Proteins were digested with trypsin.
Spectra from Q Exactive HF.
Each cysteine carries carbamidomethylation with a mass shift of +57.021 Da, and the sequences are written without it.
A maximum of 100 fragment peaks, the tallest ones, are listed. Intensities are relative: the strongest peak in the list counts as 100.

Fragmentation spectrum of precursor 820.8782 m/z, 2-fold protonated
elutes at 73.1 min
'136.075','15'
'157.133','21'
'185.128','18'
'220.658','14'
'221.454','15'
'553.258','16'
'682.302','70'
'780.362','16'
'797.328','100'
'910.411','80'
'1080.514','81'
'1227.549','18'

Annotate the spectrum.
y4 at 553.258, y5 at 682.302, y6 at 797.328, y7 at 910.411, y9 at 1080.514, y10 at 1227.549, b2 at 185.128, a2 at 157.133, imm. Y at 136.075

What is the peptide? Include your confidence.
IANDM[Oxidation]GLIDENEYK 99%

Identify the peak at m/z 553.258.
What appears at m/z 553.258 is y4, namely the last 4 residues (NEYK), charge 1+.

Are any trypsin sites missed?
No missed sites.

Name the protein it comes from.
Aspartate--tRNA(Asp/Asn) ligase (aspS, B9L9Y6, Nautilia profundicola), residues 412 to 425.

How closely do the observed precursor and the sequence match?
With a calculated m/z of 820.8773, the error comes to +1.2 ppm.